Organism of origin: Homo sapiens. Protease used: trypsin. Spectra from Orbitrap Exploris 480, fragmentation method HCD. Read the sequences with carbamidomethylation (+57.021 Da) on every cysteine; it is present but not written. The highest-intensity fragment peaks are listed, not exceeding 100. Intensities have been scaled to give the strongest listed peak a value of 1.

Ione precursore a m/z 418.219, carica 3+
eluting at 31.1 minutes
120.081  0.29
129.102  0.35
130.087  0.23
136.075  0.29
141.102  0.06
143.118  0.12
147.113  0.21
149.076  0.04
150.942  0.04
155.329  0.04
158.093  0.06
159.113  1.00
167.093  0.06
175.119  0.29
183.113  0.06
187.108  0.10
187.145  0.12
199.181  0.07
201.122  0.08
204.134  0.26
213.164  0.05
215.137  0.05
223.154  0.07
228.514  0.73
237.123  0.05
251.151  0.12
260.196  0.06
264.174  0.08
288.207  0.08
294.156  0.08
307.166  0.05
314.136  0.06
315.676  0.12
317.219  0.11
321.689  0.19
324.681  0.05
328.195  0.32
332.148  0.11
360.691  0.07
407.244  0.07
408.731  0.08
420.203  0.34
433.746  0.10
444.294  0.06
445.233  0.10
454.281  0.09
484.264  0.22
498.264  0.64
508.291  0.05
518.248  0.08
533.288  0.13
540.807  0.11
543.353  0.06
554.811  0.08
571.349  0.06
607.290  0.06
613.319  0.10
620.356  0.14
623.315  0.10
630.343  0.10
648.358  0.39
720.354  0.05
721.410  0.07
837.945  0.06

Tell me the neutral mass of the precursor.
Applying (m/z − 1.00728) × 3 yields 1251.635 Da.

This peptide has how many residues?
11 residues.

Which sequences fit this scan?
VGHLSEPLMNR [confident, 99%]

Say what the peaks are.
a2 129.102
y1-17 158.093
y1 175.119
b3 294.156
y5^2 315.676
b7^2 360.691
b4 407.244
y3 420.203
y4 533.288
y5-17 613.319
b6 623.315
y5 630.343
b7 720.354